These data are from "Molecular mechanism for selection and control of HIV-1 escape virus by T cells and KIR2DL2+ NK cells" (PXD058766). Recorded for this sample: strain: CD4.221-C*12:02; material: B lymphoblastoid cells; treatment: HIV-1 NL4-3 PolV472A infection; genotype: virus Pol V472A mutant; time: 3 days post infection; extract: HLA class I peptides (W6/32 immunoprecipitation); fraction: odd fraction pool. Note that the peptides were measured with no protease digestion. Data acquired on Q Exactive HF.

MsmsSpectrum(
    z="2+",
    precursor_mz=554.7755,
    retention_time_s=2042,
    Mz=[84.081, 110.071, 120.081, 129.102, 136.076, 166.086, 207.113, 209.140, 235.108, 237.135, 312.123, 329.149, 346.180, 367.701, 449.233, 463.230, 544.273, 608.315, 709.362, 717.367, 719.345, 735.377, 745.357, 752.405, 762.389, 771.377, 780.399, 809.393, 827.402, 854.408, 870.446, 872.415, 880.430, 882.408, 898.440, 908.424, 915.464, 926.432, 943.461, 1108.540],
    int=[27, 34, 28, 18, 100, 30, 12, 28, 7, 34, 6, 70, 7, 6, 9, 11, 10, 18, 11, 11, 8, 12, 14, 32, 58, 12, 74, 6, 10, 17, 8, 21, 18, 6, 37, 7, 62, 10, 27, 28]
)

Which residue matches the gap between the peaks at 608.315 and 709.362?
The step is 101.047; threonine (T) has residue mass 101.048 and matches it.

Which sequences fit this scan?
HVKENTAYF
Match probability: 99%

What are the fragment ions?
84.081  imm. K-NH3
110.071  imm. H
120.081  imm. F
136.076  imm. Y
166.086  y(1)
207.113  AY-CO internal
209.140  a(2)
235.108  AY internal
237.135  b(2)
329.149  y(2)
346.180  b(6)-H2O 2+
463.230  b(8)-H2O 2+
608.315  b(5)
709.362  b(6)
752.405  a(7)
762.389  b(7)-H2O
780.399  b(7)
854.408  y(7)-H2O
872.415  y(7)
915.464  a(8)
926.432  b(8)-NH3
943.461  b(8)
1108.540  precursor

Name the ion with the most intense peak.
Ion imm. Y is the peak at m/z 136.076: the immonium ion of tyrosine.

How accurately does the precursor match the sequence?
The calculated m/z equals 554.7747; accordingly, the error equals +1.4 ppm.